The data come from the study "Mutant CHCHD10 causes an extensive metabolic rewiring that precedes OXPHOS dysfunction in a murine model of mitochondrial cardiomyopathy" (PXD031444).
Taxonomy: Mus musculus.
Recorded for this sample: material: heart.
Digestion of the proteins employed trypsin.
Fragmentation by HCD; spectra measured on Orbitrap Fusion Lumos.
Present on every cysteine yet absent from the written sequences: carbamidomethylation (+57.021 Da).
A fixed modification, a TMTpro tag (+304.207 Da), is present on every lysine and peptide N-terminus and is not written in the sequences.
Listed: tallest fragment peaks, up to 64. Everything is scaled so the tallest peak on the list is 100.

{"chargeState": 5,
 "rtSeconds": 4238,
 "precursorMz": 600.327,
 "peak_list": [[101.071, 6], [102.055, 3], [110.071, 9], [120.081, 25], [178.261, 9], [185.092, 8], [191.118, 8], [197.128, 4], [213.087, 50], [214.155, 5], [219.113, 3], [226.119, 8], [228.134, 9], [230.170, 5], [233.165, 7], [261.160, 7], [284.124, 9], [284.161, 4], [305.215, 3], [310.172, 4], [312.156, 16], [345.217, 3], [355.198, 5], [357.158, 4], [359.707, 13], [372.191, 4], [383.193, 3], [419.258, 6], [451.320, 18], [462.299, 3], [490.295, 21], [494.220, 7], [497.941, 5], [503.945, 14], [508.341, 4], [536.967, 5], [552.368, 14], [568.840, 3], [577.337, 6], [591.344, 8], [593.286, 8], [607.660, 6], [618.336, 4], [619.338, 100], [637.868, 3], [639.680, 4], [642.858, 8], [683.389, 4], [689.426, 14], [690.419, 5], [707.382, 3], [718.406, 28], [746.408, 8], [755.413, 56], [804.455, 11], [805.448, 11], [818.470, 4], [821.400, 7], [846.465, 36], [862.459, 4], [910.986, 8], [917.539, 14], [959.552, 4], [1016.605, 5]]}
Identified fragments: y1 +K 451.320 | y2 +T 552.368 | y3 +H 689.426 | y3^2+ 345.217 | y4 +D 804.455 | y5 +I 917.539 | y6 +V 1016.605 | y7^2+ +H 577.337 | y8^2+ +M 642.858 | y10^2+ +PQ 755.413 | y10^3+ 503.945 | y11^3+ +V 536.967 | y12^2+ +D 862.459 | y13^2+ +P 910.986 | y13^3+ 607.660 | b2 +GG 419.258 | b3 +A 490.295 | b4 +E 619.338 | b5 +V 718.406 | b6 +Q 846.465 | b7 +I 959.552 | y10-H2O^2+ 746.408 | a3 462.299 | a4 591.344 | a6 818.470 | int. PD-CO 185.092 | int. FA-CO 191.118 | int. VP 197.128 | int. PD 213.087 | int. FA 219.113 | int. PQ 226.119 | int. VQ 228.134 | int. IF-CO 233.165 | int. IF 261.160 | int. APD 284.124 | int. PDV 312.156 | int. PQM 357.158 | int. APDV 383.193 | int. PQMH 494.220 | int. PQMHV 593.286 | imm. Q 101.071 | imm. E 102.055 | imm. H 110.071 | imm. F 120.081 | tag ion 305.215
Call: GGAEVQIFAPDVPQMHVIDHTK
Match probability: 0.99
PTMs: only the fixed ones; Chemical formula: C122[13C]14H215N31[15N]4O38S; Monoisotopic mass: 2996.6039 Da; Matched intensity: 85%; Stretches of unproven order: G1-G2, F8-A9, P13-Q14